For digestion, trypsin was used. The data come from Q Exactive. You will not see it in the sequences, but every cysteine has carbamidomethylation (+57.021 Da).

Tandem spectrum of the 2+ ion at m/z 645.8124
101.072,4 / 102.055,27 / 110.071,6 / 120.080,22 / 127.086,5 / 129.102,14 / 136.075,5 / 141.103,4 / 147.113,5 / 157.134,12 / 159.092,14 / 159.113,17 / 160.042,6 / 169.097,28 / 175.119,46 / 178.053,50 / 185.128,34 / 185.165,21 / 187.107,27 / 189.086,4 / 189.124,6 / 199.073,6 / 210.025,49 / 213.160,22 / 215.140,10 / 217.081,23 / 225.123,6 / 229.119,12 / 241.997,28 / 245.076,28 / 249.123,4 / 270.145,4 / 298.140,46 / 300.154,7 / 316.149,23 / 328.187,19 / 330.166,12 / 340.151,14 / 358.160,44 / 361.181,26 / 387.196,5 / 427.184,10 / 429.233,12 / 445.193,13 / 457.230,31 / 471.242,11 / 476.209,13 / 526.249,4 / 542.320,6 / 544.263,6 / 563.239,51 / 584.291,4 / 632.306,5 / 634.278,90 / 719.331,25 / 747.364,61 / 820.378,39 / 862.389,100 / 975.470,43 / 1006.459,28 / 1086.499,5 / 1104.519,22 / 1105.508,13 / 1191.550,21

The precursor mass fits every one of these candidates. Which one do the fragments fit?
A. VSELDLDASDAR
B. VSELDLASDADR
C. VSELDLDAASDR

Answer: B, VSELDLASDADR. How many b and y ions does each candidate match? 12 for A, 14 for B and 11 for C.

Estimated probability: 0.99
Labelled peaks: 102.055 imm. E, 157.134 int. LA-CO, 159.113 a2, 169.097 b2-H2O, 175.119 y1, 185.128 int. LA, 187.107 b2, 189.086 int. SE-CO, 199.073 int. SE-H2O, 217.081 int. SE, 229.119 int. LD, 298.140 b3-H2O, 300.154 int. DLA, 316.149 b3, 330.166 int. SEL, 340.151 int. ELD-H2O, 358.160 int. ELD, 361.181 y3, 429.233 b4, 445.193 int. SELD, 471.242 int. ELDL, 476.209 y4, 526.249 b5-H2O, 544.263 b5, 563.239 y5, 634.278 y6, 747.364 y7, 862.389 y8, 975.470 y9, 1086.499 y10-H2O, 1104.519 y10, 1191.550 y11